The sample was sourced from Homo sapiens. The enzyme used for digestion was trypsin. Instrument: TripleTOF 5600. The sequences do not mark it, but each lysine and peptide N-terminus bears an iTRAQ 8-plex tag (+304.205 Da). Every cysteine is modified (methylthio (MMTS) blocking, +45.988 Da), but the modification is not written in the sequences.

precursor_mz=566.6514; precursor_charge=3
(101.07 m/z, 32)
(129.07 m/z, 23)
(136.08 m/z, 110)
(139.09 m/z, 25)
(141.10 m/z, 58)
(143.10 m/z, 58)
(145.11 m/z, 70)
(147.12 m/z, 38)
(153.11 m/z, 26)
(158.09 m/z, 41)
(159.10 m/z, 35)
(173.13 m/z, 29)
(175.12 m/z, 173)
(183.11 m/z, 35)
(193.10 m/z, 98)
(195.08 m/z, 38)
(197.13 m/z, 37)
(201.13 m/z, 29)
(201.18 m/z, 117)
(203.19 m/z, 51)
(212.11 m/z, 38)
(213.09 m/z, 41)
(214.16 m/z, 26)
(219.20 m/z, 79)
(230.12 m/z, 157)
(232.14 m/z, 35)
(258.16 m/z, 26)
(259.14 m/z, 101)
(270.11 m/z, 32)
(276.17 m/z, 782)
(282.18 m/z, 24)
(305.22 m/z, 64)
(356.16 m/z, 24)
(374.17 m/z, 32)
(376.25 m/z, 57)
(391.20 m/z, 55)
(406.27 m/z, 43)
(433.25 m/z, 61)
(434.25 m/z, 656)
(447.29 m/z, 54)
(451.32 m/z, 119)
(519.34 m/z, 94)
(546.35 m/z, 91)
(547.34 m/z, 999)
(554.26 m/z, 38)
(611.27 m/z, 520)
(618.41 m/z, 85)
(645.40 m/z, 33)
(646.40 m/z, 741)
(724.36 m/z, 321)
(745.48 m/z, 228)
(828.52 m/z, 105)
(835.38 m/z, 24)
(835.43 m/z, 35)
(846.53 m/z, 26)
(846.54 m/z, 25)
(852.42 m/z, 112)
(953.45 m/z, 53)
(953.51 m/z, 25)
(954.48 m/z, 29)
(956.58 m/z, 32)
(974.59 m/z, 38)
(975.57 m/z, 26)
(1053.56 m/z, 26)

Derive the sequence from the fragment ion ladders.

Converting the precursor at m/z 566.6514 (3+) to neutral mass gives 1696.932 Da.

y ions: C-terminus first, starting mass water plus a proton (19.018):
y1 175.12: +156.10 = R
y2 276.17: +101.05 = T
y3 391.20: +115.03 = D
y4 554.26: +163.06 = Y
y5 611.27: +57.01 = G
y6 724.36: +113.09 = L/I
y7 852.42: +128.06 = Q
y8 953.45: +101.03 = T
From the last y ion to the intact peptide (MH+): 744.49 = a stretch of undetermined residues

The b ions, taken from the N-terminus, build up from a proton (1.007):
b1 434.25: +433.24 = E with the terminal +304.21
b2 547.34: +113.09 = L/I
b3 646.40: +99.06 = V
b4 745.48: +99.08 = V
b5 846.53: +101.05 = T
b6 974.59: +128.06 = Q

For the matched peptide, ELVVTQLGYDTR, the calculated mass is 1696.930 Da. Note that the steps do not separate L from I.

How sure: 99%
Matched peaks: 547.34 = b_2+; 276.17 = y_2+; 646.40 = b_3+; 434.25 = b_1+; 611.27 = y_5+; 724.36 = y_6+; 745.48 = b_4+; 175.12 = y_1+; 230.12 = int(TQ); 852.42 = y_7+; 136.08 = Y immonium; 828.52 = b_5-H2O+; 259.14 = y_2-NH3+; 519.34 = a_2+; 618.41 = a_3+; 391.20 = y_3+; 953.45 = y_8+; 406.27 = a_1+; 158.09 = y_1-NH3+; 554.26 = y_4+; 974.59 = b_6+; 374.17 = y_3-NH3+; 101.07 = Q immonium; 956.58 = b_6-H2O+; 846.53 = b_5+; 258.16 = y_2-H2O+